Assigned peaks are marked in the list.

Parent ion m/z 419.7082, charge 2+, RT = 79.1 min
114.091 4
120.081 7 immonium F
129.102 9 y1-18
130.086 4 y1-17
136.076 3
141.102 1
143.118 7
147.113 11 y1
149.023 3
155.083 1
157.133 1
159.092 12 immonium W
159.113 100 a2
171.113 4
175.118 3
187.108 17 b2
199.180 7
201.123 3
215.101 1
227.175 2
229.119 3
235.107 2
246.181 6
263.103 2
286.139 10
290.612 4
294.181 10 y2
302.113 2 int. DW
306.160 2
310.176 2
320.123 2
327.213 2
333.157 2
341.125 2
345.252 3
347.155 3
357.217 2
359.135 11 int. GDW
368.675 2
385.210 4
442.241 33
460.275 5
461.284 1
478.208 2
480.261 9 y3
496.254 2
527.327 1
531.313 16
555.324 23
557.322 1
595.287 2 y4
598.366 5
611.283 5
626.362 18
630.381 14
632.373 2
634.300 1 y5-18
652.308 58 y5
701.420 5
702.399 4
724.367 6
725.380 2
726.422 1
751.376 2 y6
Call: SVGDWFK 0.99
Elemental formula: C40H55N9O11; Calculated mass: 837.4021 Da; Error: -0.3 ppm; Bond coverage: 6 of 6; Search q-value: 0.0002; Protein match: Deoxygenase (RL0802, Q7WYT3); Order not fixed by the main ion series: none

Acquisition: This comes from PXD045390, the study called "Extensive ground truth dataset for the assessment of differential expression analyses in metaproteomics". Enzyme: trypsin. Precursors were fragmented using HCD; instrument: Orbitrap Exploris 480.